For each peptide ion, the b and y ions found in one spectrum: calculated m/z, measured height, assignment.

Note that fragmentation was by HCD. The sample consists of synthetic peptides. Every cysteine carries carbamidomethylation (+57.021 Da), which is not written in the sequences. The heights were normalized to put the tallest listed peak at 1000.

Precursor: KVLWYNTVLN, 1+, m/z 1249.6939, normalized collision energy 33
228.171 = 86 <b2>, 246.145 = 164 <y2>, 341.255 = 438 <b3>, 527.334 = 776 <b4>, 690.397 = 946 <b5>, 804.440 = 461 <b6>,
905.488 = 635 <b7>, 909.446 = 81 <y7>, 1004.556 = 1000 <b8>, 1117.641 = 494 <b9>

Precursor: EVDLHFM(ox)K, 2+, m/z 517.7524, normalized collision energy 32
147.113 = 489 <y1>, 229.118 = 316 <b2>, 289.641 = 295 <y4(2+)>, 294.148 = 533 <y2>, 344.145 = 233 <b3>, 346.183 = 467 <y5(2+)>,
371.182 = 4 <b6(2+)>, 403.697 = 555 <y6(2+)>, 441.217 = 940 <y3>, 453.231 = 332 <y7(2+)>, 457.229 = 17 <b4>, 578.276 = 954 <y4>,
594.288 = 104 <b5>, 691.360 = 293 <y5>, 741.357 = 64 <b6>, 806.387 = 1000 <y6>, 888.392 = 92 <b7>, 905.455 = 58 <y7>

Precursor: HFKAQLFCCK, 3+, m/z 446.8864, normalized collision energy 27
147.113 = 117 <y1>, 234.091 = 20 <y3(2+)>, 242.637 = 86 <b4(2+)>, 285.135 = 261 <b2>, 306.666 = 36 <b5(2+)>, 307.143 = 302 <y2>,
307.625 = 127 <y4(2+)>, 363.208 = 125 <b6(2+)>, 364.167 = 42 <y5(2+)>, 413.230 = 71 <b3>, 436.742 = 108 <b7(2+)>, 467.174 = 604 <y3>,
484.267 = 27 <b4>, 516.758 = 85 <b8(2+)>, 527.762 = 134 <y8(2+)>, 596.773 = 37 <b9(2+)>, 601.296 = 496 <y9(2+)>, 612.325 = 121 <b5>,
614.242 = 1000 <y4>, 725.409 = 77 <b6>, 727.327 = 503 <y5>, 855.385 = 52 <y6>, 872.478 = 48 <b7>, 926.422 = 197 <y7>,
1032.508 = 22 <b8>

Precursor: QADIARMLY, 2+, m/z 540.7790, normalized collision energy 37
182.081 = 223 <y1>, 200.103 = 105 <b2>, 295.165 = 71 <y2>, 315.130 = 64 <b3>, 328.180 = 8 <b6(2+)>, 393.700 = 28 <b7(2+)>,
426.206 = 17 <y3>, 441.231 = 102 <y7(2+)>, 450.242 = 187 <b8(2+)>, 582.307 = 218 <y4>, 653.344 = 1000 <y5>, 655.352 = 41 <b6>,
766.428 = 519 <y6>, 786.393 = 36 <b7>, 881.455 = 833 <y7>, 899.477 = 23 <b8>, 952.492 = 246 <y8>

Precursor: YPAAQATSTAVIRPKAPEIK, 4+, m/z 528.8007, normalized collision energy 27
147.113 = 61 <y1>, 243.650 = 20 <y4(2+)>, 260.197 = 247 <y2>, 261.123 = 98 <b2>, 332.160 = 37 <b3>, 384.248 = 56 <y10(3+)>,
403.198 = 79 <b4>, 407.927 = 51 <y11(3+)>, 441.610 = 131 <y12(3+)>, 469.793 = 15 <y8(2+)>, 470.621 = 125 <y13(3+)>, 486.292 = 61 <y4>,
504.303 = 76 <y14(3+)>, 526.335 = 292 <y9(2+)>, 531.256 = 217 <b5>, 570.668 = 34 <y16(3+)>, 575.869 = 712 <y10(2+)>, 602.293 = 375 <b6>,
611.388 = 896 <y11(2+)>, 618.335 = 58 <b18(3+)>, 650.377 = 192 <y19(3+)>, 661.911 = 563 <y12(2+)>, 703.341 = 97 <b7>, 705.427 = 1000 <y13(2+)>,
755.951 = 230 <y14(2+)>, 778.433 = 18 <b15(2+)>, 782.477 = 46 <y7>, 790.373 = 37 <b8>, 791.470 = 120 <y15(2+)>, 891.018 = 21 <y17(2+)>

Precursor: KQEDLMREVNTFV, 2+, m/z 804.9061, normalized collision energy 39
118.086 = 787 <y1>, 257.161 = 670 <b2>, 265.155 = 1000 <y2>, 386.203 = 326 <b3>, 501.230 = 482 <b4>, 515.753 = 294 <b8(2+)>,
565.287 = 350 <b9(2+)>, 622.309 = 269 <b10(2+)>, 745.355 = 289 <b6>, 864.457 = 318 <y7>, 901.456 = 341 <b7>, 1108.582 = 610 <y9>,
1223.609 = 334 <y10>, 1352.651 = 714 <y11>